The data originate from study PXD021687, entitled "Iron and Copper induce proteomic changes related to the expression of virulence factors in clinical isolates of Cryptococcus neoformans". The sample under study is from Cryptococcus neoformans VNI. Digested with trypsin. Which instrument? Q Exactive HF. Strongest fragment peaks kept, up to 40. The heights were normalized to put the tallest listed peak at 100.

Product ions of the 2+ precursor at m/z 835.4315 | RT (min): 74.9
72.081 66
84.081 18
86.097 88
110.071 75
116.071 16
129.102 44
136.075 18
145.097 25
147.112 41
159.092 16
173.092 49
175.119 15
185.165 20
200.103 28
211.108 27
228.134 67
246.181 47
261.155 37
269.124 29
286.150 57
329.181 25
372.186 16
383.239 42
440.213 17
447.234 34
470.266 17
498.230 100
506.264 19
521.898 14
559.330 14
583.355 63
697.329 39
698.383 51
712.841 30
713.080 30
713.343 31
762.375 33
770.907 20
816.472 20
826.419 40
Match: ERPDFLVDDLSHVK 0.99
PTMs: none | Formula: C74H116N20O24 | Theoretical neutral mass: 1668.8471 Da | Mass error: +0.8 ppm | Matched intensity: 62% | Backbone bonds with an ion: 9 of 13 | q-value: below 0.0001 | From protein: Probable phosphatase HAD1 (HAD1, J9VX38) | Protein positions: 260-273 | Organism: Cryptococcus neoformans
Peak labels: 72.081 imm. V, 84.081 imm. K-NH3, 86.097 imm. L/I, 110.071 imm. H, 129.102 y1-H2O, 147.112 y1, 246.181 y2, 269.124 b2-NH3, 286.150 b2, 383.239 y3, 470.266 y4, 498.230 b4, 583.355 y5, 698.383 y6, 712.841 b12++, 713.343 b12++ isotope, 762.375 b13++, 770.907 y13++, 826.419 precursor-H2O++